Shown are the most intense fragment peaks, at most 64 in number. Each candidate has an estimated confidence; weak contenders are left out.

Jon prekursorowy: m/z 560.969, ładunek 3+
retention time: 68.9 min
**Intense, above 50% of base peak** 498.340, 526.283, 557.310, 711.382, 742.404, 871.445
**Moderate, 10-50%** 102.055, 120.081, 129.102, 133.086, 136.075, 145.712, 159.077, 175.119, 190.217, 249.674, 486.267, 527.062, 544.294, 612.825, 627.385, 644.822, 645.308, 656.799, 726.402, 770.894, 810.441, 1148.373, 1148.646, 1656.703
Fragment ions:
mz,ion
102.055,imm. E
175.119,y1
249.674,y4^2
486.267,b4
498.340,y4
557.310,b5
627.385,y5
711.382,b7
742.404,y6
810.441,b8
871.445,y7
Best candidate: TK[GG]AAAPGVEDEPLLR
Assignment confidence: 99%
Modifications: a diglycine remnant of ubiquitin on K2 | Molecular formula: C72H121N21O25 | Calculated monoisotopic mass: 1679.8842 Da | Bond coverage: 8 of 14 | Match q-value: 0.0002 | Protein: Ribonucleoside-diphosphate reductase subunit M2 (RRM2, P31350) | Precursor neutral mass: 1679.885 Da

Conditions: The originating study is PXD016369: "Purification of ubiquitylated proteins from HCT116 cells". The origin of the sample is Homo sapiens. The digest was prepared with trypsin. Spectra from Q Exactive.